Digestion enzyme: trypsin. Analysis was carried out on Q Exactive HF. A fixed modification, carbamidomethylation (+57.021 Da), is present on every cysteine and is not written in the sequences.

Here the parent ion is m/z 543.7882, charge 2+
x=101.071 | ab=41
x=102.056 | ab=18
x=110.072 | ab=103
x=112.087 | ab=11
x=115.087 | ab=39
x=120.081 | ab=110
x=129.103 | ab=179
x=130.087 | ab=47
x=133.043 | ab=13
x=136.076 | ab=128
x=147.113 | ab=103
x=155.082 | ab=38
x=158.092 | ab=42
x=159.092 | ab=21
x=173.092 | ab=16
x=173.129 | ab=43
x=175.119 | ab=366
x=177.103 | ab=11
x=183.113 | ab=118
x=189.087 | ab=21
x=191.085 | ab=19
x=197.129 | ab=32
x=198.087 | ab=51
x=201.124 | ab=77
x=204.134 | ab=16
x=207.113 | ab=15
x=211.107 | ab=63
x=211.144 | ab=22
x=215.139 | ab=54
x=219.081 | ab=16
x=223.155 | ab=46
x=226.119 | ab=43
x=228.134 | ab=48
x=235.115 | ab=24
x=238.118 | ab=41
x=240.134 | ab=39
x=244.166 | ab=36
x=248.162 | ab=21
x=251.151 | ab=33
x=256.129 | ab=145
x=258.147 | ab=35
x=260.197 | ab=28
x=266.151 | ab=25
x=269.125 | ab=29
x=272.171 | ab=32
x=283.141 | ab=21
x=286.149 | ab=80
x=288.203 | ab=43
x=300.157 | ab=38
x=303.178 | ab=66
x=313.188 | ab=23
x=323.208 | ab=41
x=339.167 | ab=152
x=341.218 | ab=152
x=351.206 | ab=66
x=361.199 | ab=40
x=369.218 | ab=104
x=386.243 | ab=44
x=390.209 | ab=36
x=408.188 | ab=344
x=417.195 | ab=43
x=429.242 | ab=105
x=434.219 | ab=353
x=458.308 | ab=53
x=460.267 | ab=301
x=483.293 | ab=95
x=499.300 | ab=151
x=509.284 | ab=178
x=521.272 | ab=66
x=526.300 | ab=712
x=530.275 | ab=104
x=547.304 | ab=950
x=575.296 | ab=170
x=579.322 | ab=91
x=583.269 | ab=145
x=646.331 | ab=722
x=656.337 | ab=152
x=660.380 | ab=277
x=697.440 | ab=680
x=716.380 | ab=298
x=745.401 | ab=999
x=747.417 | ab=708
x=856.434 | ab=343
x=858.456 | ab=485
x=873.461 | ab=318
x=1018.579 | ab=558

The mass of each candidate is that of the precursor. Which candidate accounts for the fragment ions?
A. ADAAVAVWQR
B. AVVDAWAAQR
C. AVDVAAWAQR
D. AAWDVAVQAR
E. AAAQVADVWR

Option E.

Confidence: 0.99
Fragment assignments: 101.071 = imm Q; 112.087 = imm R-NH3; 115.087 = a2; 158.092 = y1-NH3; 159.092 = imm W; 175.119 = y1; 361.199 = y2; 460.267 = y3; 575.296 = y4; 646.331 = y5; 745.401 = y6; 856.434 = y7-NH3; 873.461 = y7